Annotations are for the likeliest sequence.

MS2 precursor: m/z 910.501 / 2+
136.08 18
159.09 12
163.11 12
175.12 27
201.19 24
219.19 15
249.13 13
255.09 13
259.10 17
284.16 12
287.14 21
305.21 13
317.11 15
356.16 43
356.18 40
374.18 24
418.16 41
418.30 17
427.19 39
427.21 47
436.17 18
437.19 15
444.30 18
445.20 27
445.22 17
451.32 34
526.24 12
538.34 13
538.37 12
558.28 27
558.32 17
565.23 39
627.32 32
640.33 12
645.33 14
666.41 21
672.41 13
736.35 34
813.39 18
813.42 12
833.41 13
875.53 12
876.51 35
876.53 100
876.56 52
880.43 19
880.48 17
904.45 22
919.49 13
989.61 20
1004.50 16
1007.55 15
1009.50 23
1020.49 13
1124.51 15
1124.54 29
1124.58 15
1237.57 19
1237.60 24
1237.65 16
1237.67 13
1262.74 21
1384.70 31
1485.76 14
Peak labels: 159.09 imm W, 287.14 b2, 305.21 cleaved tag, 356.16 b3-H2O, 374.18 b3, 451.32 y1, 538.34 y2, 627.32 b6-H2O, 645.33 b6, 666.41 y4, 813.39 b7-H2O, 876.56 y6, 989.61 y7, 1262.74 y9
Interpretation: [+42.0106]-MISALSWIPIGASK[+304.2054]
P(correct): 0.50
Other candidates: [+42.0106]-MISAISWIPIGASK[+304.2054] [0.50]
These differ only by I and L, which have the same mass.
Observed mass: 1818.987 Da

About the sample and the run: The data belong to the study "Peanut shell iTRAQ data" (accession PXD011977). In terms of species, the sample is from Arachis hypogaea. The sample: run type: fraction series; material: shell; extract: high-pH reversed-phase peptide fraction; itraq channels: mixed treatment conditions. Digestion: trypsin. The mass spectrometer used for acquisition was TripleTOF 5600.